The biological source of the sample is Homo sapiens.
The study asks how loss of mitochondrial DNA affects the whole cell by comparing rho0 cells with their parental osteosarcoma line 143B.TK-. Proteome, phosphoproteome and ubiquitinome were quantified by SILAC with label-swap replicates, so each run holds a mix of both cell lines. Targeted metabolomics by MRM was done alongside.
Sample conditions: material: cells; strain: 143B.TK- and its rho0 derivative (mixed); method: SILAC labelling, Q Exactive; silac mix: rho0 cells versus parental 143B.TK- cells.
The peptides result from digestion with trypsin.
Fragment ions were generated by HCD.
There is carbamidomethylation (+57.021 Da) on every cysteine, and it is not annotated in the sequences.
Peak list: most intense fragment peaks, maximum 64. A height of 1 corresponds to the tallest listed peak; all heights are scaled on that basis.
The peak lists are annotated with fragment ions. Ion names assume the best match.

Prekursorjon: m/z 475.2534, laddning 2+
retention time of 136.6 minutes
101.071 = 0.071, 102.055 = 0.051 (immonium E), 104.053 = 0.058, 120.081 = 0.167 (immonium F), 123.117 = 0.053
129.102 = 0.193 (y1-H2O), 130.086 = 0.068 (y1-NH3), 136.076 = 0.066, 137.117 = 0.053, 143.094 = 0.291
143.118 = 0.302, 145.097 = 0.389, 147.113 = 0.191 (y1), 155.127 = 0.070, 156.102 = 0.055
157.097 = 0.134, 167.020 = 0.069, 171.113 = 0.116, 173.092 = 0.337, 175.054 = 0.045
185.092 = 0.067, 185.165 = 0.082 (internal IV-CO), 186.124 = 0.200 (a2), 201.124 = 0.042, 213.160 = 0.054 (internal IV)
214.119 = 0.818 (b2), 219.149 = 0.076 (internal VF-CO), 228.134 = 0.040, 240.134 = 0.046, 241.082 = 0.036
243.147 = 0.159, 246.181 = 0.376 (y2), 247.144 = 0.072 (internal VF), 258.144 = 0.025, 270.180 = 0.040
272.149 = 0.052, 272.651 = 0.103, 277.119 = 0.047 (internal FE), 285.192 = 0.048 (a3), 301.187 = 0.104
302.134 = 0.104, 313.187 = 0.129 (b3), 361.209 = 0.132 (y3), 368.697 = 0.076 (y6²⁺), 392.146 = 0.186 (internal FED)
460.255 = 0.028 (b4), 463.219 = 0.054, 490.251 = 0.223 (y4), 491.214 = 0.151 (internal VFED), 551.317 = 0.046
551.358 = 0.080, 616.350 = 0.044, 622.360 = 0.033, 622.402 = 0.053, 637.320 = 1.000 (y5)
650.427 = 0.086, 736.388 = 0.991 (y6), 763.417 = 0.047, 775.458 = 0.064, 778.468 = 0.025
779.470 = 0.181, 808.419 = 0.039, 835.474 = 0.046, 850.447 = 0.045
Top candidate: (carb)-GIVFEDVK
Reliability: 0.99
Molecular formula: C43H68N10O14
Theoretical neutral mass: 948.4916 Da
Bond coverage: 6 of 7
Protein: Medium-chain specific acyl-CoA dehydrogenase, mitochondrial (ACADM, P11310)
Species: Homo sapiens
Precursor neutral mass: 948.492 Da
Residues the ladder does not order: G1-I2